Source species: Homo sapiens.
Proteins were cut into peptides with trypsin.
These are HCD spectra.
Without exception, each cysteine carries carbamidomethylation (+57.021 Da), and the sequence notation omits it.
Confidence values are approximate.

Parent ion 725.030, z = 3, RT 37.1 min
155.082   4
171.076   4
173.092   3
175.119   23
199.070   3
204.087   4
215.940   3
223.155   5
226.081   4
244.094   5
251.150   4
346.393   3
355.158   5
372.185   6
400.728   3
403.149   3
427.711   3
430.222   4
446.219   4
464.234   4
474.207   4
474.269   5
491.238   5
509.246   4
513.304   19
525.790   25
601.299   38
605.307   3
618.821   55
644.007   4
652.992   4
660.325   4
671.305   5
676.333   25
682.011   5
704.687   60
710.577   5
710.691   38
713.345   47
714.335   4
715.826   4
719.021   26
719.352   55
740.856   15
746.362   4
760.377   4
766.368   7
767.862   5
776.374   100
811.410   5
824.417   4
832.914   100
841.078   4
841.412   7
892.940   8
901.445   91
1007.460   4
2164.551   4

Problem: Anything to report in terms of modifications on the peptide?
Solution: Yes, the peptide carries carbamylation on the N-terminus.

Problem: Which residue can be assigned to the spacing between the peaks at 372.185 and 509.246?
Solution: Observed 137.061, residue mass 137.059, matched to histidine (H).

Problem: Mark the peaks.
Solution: 175.12 = y1 | 223.16 = internal-HI-CO | 226.08 = b2-H2O | 244.09 = b2 | 251.15 = internal-HI | 355.16 = b3-NH3 | 372.19 = b3 | 474.27 = y4 | 491.24 = b4-H2O | 509.25 = b4 | 525.79 = y8++ | 601.30 = y15+++ | 605.31 = b5-NH3 | 618.82 = y10++ | 676.33 = y11++ | 719.02 = p-H2O+++ | 719.35 = p-NH3+++ | 740.86 = y12++ | 766.37 = y6 | 767.86 = y13-NH3++ | 776.37 = y13++ | 832.91 = y14++ | 841.41 = b14-H2O++ | 892.94 = y15-NH3++ | 901.45 = y15++

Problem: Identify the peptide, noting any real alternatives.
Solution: [Carbamyl]-EAKHIAEDADRKYEEVAR
Certainty: 99%